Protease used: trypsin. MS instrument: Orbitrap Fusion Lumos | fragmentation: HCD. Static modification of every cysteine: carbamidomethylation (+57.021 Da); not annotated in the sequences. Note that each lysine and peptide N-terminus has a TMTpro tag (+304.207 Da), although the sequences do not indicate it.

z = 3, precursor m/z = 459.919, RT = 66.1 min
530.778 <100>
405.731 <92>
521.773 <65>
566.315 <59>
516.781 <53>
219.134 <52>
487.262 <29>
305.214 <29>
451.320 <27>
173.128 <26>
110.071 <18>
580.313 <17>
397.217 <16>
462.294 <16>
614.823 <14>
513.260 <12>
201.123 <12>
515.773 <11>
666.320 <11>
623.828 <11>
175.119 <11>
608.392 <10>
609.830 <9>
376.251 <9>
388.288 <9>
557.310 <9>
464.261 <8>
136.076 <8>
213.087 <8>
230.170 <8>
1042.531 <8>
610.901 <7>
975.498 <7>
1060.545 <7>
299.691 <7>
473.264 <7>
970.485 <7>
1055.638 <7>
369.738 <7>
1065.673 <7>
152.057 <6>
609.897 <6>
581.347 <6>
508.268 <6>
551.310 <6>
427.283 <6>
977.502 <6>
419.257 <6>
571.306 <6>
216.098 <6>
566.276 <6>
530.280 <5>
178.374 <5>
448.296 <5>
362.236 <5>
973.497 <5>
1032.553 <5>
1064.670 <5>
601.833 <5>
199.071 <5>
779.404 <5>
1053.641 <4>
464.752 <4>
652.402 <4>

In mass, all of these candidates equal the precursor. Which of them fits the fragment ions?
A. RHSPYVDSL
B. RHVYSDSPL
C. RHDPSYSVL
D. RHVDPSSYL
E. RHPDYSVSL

Choice E (RHPDYSVSL). The number of matched b and y ions is 5 for A, 2 for B, 5 for C, 3 for D and 8 for E.

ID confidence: 99%
Fragment ions:
530.778 b(6)^2+
405.731 b(4)^2+
521.773 b(6)-H2O^2+
219.134 y(2)
487.262 b(5)^2+
305.214 cleaved tag
110.071 immonium H
580.313 b(7)^2+
397.217 b(4)-NH3^2+
614.823 b(8)-H2O^2+
201.123 y(2)-H2O
623.828 b(8)^2+
136.076 immonium Y
213.087 internal PD
1042.531 b(6)-H2O
1060.545 b(6)
299.691 b(2)^2+
581.347 b(2)-NH3
571.306 b(7)-H2O^2+
1032.553 a(6)